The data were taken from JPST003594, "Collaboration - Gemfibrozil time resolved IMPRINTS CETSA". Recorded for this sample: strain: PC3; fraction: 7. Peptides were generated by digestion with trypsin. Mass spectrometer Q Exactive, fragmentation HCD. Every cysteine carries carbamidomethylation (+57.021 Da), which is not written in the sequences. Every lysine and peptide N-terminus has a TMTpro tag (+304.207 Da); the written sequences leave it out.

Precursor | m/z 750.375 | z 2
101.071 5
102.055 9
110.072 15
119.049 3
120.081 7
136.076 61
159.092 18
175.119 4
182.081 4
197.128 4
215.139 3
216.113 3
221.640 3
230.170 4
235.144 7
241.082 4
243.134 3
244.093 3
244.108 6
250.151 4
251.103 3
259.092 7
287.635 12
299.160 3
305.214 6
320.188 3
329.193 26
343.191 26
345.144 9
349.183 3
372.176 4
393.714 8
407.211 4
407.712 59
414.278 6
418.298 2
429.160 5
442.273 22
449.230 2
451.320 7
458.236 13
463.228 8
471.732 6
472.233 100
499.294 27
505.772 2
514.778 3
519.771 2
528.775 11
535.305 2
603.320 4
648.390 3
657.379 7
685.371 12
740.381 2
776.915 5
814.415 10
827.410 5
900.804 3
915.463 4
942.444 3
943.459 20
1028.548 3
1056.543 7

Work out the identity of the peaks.
y1 +Y = 182.08, y2 +Y = 345.14, b1 +H = 442.27, b2 +G = 499.29, b3 +W = 685.37, b4 +E = 814.42, b4++ = 407.71, b5 +E = 943.46, b5++ = 472.23, b6 +L = 1056.54, b6++ = 528.78, b5-H2O++ = 463.23, b6-H2O++ = 519.77, a1 = 414.28, a3 = 657.38, a5 = 915.46, a6 = 1028.55, int. EL-CO = 215.14, int. GW-CO = 216.11, int. EE-H2O = 241.08, int. EL = 243.13, int. GW = 244.11, int. EE = 259.09, int. EEL = 372.18, imm. E = 102.06, imm. H = 110.07, imm. Y = 136.08, imm. W = 159.09, whole tag = 305.21

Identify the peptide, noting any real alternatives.
HGWEELVYY, 99%

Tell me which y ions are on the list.
y1 and y2.

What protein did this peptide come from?
Protein NipSnap homolog 2 (NIPSNAP2, O75323), residues 256 to 264.

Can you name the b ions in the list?
b1, b2, b3, b4, b5 and b6.